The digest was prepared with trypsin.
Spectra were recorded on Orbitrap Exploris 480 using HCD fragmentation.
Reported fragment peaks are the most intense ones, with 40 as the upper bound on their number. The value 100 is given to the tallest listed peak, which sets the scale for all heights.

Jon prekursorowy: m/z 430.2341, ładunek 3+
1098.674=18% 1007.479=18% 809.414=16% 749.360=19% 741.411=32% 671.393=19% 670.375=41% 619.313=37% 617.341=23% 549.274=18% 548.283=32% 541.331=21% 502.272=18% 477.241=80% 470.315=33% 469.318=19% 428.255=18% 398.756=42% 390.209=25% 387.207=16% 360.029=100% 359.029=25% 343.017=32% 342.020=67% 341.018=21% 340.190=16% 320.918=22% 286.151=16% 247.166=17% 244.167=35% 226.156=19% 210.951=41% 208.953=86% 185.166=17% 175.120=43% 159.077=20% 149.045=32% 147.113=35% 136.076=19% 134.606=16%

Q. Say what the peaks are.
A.
- y1, 175.120
- y3-NH3, 286.151
- y4, 390.209
- b4, 428.255
- y5, 477.241
- b5, 541.331
- y6, 548.283
- b12-NH3^2+, 549.274
- y7, 619.313
- b6, 670.375
- b7, 741.411

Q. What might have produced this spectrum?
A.
  KTTPIEAASSGAR | secure

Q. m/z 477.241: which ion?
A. The ion at m/z 477.241 is y5, corresponding to the last 5 residues (SSGAR), charge 1+.

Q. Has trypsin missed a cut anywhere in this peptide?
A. Uncut after K1; total 1.

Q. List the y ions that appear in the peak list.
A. y1, y4, y5, y6 and y7.

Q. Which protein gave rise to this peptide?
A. Hematopoietic lineage cell-specific protein (Hcls1, P49710), residues 224 to 236.